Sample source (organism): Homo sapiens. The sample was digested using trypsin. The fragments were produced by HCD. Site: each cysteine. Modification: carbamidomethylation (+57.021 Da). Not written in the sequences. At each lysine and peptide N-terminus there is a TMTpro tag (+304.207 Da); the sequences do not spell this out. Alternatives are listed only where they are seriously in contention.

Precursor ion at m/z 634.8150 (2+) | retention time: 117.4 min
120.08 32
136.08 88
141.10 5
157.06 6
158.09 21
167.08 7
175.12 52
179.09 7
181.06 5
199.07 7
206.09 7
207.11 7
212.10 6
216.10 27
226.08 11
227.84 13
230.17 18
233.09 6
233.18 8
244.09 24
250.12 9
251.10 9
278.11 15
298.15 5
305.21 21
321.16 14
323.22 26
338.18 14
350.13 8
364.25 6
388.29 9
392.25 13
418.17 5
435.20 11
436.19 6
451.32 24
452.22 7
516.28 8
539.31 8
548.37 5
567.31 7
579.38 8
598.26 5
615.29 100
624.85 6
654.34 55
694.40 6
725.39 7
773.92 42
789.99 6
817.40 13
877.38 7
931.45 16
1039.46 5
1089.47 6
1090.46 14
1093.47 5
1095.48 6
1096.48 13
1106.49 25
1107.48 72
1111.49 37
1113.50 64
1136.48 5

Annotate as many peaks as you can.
{"Imm-F": 120.08, "Imm-Y": 136.08, "y1-NH3": 158.09, "y1": 175.12, "int YN-CO": 250.12, "int YN": 278.11, "whole tag": 305.21, "y2-NH3": 321.16, "y2": 338.18, "a1": 364.25, "b1": 392.25, "y3-NH3": 435.20, "y3": 452.22, "b2": 539.31, "y4-NH3": 598.26, "y4": 615.29, "b3": 654.34, "b4": 817.40, "y6": 877.38, "b5": 931.45}

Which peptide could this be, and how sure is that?
* SFDYNYR [0.99]

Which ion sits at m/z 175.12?
m/z 175.12 is y1: the last residue (R), charge 1+.

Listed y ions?
y1, y2, y3, y4 and y6.

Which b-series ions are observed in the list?
b1, b2, b3, b4 and b5.

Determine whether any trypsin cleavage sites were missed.
None.